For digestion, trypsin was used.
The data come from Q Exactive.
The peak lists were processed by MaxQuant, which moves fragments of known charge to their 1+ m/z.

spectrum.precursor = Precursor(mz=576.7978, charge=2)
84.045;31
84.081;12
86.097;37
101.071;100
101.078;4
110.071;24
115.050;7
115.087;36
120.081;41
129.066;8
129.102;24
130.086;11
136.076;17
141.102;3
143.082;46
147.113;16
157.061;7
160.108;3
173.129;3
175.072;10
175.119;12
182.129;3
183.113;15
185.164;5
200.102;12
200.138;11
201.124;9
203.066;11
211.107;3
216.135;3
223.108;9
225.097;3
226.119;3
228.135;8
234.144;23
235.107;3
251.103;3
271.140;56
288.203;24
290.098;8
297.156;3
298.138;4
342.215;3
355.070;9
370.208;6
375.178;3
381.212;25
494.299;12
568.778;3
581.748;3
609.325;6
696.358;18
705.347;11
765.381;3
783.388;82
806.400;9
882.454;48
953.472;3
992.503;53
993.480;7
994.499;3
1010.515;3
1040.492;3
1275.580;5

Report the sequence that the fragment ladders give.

Precursor: m/z 576.7978; charge: 2+; neutral mass: 1151.581 Da.

The y ions, taken from the C-terminus, build up from water plus a proton (19.018):
y1 147.113: +128.095 = K
y2 234.144: +87.031 = S
y3 381.212: +147.068 = F
y4 494.299: +113.087 = L/I
y5 609.325: +115.026 = D
y6 696.358: +87.033 = S
y7 783.388: +87.030 = S
y8 882.454: +99.066 = V
y9 1010.515: +128.061 = Q
Difference between MH+ and the last y ion: 142.07 = perhaps A + A

From the N-terminus, the b series, with one proton (1.007) as its origin:
b2 143.082: +142.075 = perhaps A + A
b3 271.140: +128.058 = Q
b4 370.208: +99.068 = V

These steps get as far as [142.075 Da]QVSSDLFSK, leaving the gaps open. L is written for L/I.

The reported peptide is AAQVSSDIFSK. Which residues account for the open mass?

142.075 Da is AA, whose residues add up to 142.074.
Total: 1151.582 Da calculated, 1151.581 Da from the precursor.

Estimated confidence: 99%
Assigned peaks: 147.113 -> y1 +K, 234.144 -> y2 +S, 381.212 -> y3 +F, 494.299 -> y4 +I, 609.325 -> y5 +D, 696.358 -> y6 +S, 783.388 -> y7 +S, 882.454 -> y8 +V, 1010.515 -> y9 +Q, 143.082 -> b2 +AA, 271.140 -> b3 +Q, 370.208 -> b4 +V, 129.102 -> y1-H2O, 130.086 -> y1-NH3, 216.135 -> y2-H2O, 765.381 -> y7-H2O, 992.503 -> y9-H2O, 993.480 -> y9-NH3, 115.087 -> a2, 342.215 -> a4, 157.061 -> int. SS-H2O, 175.072 -> int. SS, 200.102 -> int. AQ, 200.138 -> int. QV-CO, 203.066 -> int. SD, 228.135 -> int. QV, 235.107 -> int. FS, 290.098 -> int. SSD, 84.045 -> imm(Q-NH3), 84.081 -> imm(K-NH3), 86.097 -> imm(L/I), 101.071 -> imm(Q), 120.081 -> imm(F)